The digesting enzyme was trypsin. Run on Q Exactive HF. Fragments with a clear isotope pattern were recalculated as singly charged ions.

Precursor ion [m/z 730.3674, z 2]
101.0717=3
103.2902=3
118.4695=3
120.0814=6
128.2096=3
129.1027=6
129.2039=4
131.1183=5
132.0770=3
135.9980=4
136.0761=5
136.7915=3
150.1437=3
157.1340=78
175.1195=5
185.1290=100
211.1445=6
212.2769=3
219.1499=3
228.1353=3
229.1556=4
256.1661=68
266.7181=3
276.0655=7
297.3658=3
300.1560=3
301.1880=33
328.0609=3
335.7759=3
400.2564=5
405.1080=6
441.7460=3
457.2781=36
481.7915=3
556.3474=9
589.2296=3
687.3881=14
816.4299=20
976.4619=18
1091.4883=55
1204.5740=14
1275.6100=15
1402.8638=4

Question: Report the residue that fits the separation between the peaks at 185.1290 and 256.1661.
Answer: The gap is 71.0371, which matches alanine (A), residue mass 71.0371.

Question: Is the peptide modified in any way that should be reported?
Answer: Yes. On the peptide: carbamidomethylation on C6.

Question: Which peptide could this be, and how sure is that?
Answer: ALALDC[+57.0215]EMVGVGPK - 0.99

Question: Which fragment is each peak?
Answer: 301.1880 (y3), 400.2564 (y4), 457.2781 (y5), 556.3474 (y6), 687.3881 (y7), 816.4299 (y8), 976.4619 (y9), 1091.4883 (y10), 1204.5740 (y11), 1275.6100 (y12), 185.1290 (b2), 256.1661 (b3), 129.1027 (y1-H2O), 157.1340 (a2), 276.0655 (int DC[+57.0215]), 300.1560 (int ALD), 405.1080 (int DC[+57.0215]E)

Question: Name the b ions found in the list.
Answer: b2 and b3.

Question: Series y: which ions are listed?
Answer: y3, y4, y5, y6, y7, y8, y9, y10, y11 and y12.